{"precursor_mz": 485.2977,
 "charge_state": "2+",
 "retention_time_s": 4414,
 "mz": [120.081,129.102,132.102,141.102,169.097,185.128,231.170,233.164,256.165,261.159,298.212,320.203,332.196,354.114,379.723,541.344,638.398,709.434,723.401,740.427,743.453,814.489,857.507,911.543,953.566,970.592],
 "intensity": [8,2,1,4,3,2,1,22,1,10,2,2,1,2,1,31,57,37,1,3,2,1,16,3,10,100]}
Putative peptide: FIAPPGRVL - 99%
PTMs: none
Error: +0.1 ppm
Share of listed intensity explained: 55%
Protein: Histone-lysine N-methyltransferase 2C (KMT2C, Q8NEZ4)
Protein positions: 2957-2965
Taxon: Homo sapiens
Neutral mass: 968.581 Da
Ions assigned: y(6) = 638.40; y(7) = 709.43; y(5) = 541.34; a(2) = 233.16; b(2) = 261.16; immonium F = 120.08; internal AP-CO = 141.10; internal AP = 169.10; internal IA = 185.13; y(2) = 231.17; b(3) = 332.20; y(1) = 132.10

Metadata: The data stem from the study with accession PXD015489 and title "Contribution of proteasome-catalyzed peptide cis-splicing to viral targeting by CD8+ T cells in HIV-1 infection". The sample material stems from Homo sapiens. Sample conditions: strain: CD4.221 HLA-C*03:03 transfectant; material: B cell line cells; treatment: HIV-1 NL4-3 infection; extract: HLA class I-bound peptides (W6/32 immunoprecipitation). No protease step here; the peptides were measured undigested. Measurements were performed with Orbitrap Fusion Lumos as the instrument.